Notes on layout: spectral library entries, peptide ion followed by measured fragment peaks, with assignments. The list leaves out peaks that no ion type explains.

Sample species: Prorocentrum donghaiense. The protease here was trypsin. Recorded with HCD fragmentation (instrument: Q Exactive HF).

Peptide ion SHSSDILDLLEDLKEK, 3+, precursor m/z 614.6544
1102.594  30 y(9), 987.561  12 y(8), 968.461  28 b(9), 874.486  54 y(7), 855.385  82 b(8), 837.373  10 b(8)-H2O,
761.405  75 y(6), 743.383  8 y(6)-H2O, 632.360  14 y(5), 627.271  92 b(6), 609.257  9 b(6)-H2O, 517.335  35 y(4),
514.185  59 b(5), 471.244  8 DLLE internal, 404.249  32 y(3), 358.162  13 LED internal, 312.127  9 b(3), 290.098  12 SSD internal,
276.155  8 y(2), 258.145  13 y(2)-H2O, 242.186  9 LK internal, 229.118  58 DI internal, 225.098  100 b(2), 207.085  8 b(2)-H2O,
201.123  43 DI-CO internal, 197.103  10 a(2), 147.113  17 y(1), 130.086  9 y(1)-NH3, 129.102  91 y(1)-H2O
Reliability: confident